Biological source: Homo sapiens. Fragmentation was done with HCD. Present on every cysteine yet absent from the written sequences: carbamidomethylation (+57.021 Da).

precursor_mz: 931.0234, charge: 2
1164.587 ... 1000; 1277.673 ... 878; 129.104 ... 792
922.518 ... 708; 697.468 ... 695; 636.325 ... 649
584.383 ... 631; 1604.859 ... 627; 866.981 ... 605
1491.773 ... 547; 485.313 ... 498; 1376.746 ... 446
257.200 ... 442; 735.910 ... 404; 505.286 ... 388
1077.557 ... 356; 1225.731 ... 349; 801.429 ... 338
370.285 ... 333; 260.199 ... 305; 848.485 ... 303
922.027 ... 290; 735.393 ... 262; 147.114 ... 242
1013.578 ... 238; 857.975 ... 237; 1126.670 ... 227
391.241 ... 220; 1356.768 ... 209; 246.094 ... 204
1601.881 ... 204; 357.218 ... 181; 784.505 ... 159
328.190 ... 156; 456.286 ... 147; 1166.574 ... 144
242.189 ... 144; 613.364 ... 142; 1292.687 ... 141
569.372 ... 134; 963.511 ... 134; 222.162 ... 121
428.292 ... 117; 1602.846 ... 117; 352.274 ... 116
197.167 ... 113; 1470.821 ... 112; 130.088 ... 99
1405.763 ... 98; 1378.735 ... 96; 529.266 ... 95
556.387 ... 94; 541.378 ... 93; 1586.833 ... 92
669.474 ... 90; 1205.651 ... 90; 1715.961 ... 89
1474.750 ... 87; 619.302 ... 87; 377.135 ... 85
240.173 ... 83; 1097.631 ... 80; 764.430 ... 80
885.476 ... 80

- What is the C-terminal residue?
  Lysine [K].

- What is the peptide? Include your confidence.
  KKLDVLSNDLVMNMLK
Chance of being right: 99%

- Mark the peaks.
  * 129.104 = y1-18
* 130.088 = y1-17
* 147.114 = y1
* 240.173 = b2-17
* 242.189 = y2-18
* 246.094 = internal-MN
* 257.200 = b2
* 260.199 = y2
* 328.190 = internal-LDV
* 352.274 = b3-18
* 357.218 = internal-KLD
* 370.285 = b3
* 377.135 = internal-MNM
* 391.241 = y3
* 456.286 = internal-KLDV
* 485.313 = b4
* 505.286 = y4
* 556.387 = a5
* 584.383 = b5
* 613.364 = b11^2
* 619.302 = y5-17
* 636.325 = y5
* 669.474 = a6
* 697.468 = b6
* 735.393 = y6
* 735.910 = b13^2
* 784.505 = b7
* 801.429 = b14^2
* 848.485 = y7
* 857.975 = b15^2
* 866.981 = y15^2
* 922.027 = parent-18^2
* 922.518 = parent-17^2
* 963.511 = y8
* 1013.578 = b9
* 1077.557 = y9
* 1164.587 = y10
* 1225.731 = b11
* 1277.673 = y11
* 1356.768 = b12
* 1376.746 = y12
* 1470.821 = b13
* 1474.750 = y13-17
* 1491.773 = y13
* 1586.833 = y14-18
* 1604.859 = y14

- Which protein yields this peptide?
  Fructose-1,6-bisphosphatase 1 (FBP1, P09467), residues 72 to 87.

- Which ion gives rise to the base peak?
  What appears at m/z 1164.587 is y10, namely the last 10 residues (SNDLVMNMLK), charge 1+.

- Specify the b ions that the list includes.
  b2, b3, b4, b5, b6, b7, b9, b11, b12, b13, b14 and b15.